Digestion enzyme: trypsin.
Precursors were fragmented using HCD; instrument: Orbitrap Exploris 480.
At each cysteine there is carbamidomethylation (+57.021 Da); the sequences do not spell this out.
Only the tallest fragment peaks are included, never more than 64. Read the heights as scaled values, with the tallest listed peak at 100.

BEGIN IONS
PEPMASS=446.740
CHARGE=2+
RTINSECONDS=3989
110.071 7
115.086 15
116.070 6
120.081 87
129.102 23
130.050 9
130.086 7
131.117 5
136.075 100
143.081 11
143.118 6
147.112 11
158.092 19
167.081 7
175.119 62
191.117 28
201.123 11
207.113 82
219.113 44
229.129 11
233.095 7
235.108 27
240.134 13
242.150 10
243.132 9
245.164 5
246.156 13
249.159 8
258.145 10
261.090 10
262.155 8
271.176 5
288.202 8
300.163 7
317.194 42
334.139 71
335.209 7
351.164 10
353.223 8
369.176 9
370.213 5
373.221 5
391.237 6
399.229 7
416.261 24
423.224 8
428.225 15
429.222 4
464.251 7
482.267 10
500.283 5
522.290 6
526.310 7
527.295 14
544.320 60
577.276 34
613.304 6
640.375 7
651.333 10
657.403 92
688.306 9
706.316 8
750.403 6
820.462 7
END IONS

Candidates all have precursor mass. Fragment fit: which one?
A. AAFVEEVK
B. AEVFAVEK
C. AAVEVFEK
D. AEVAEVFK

C
Matched fragment ions of the b and y series: 3 for A, 1 for B, 7 for C and 2 for D.

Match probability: 99%
Fragment assignments:
  147.112 y1 +K
  423.224 y3 +FE
  522.290 y4 +V
  651.333 y5 +E
  750.403 y6 +V
  143.081 b2 +AA
  242.150 b3 +V
  129.102 y1-H2O
  130.086 y1-NH3
  258.145 y2-H2O
  115.086 a2
  120.081 immonium F
Likely interfering peptide: AYLQQLR [z=2] - y1 175.119, b2 235.108, y2 288.202, y3 416.261, y4 544.320, y5 657.403, y6 820.462